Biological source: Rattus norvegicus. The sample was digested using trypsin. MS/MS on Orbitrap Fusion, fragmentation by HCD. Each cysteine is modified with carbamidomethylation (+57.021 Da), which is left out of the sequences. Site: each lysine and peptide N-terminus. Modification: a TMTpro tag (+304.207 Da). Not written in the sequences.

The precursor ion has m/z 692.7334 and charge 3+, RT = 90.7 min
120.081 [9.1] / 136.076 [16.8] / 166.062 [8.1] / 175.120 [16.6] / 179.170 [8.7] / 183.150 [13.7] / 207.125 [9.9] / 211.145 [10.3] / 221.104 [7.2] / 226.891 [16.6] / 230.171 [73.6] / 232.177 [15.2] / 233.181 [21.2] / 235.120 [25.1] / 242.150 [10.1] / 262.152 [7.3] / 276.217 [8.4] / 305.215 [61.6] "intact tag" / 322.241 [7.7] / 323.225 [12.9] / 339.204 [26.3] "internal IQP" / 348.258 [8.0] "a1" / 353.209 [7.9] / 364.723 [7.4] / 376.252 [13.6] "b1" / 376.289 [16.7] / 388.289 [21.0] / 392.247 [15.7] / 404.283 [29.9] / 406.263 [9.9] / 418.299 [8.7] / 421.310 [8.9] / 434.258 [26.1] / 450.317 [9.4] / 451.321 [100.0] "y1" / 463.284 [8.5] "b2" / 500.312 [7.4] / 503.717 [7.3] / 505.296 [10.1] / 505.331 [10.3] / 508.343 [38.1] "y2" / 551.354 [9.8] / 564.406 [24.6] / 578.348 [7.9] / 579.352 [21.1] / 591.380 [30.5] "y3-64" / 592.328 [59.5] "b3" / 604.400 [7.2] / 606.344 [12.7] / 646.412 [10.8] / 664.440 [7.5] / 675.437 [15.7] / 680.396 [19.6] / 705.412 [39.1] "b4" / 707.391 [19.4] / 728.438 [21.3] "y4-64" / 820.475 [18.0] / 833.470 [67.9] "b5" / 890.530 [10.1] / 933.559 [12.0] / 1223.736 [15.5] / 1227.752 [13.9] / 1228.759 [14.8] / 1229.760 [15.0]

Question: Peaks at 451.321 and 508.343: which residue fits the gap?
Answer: Gap of 57.022 observed, consistent with residue mass 57.021 for glycine (G).

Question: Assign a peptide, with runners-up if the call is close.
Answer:
#1 ASEIQPLQLHM(ox)GK (0.99)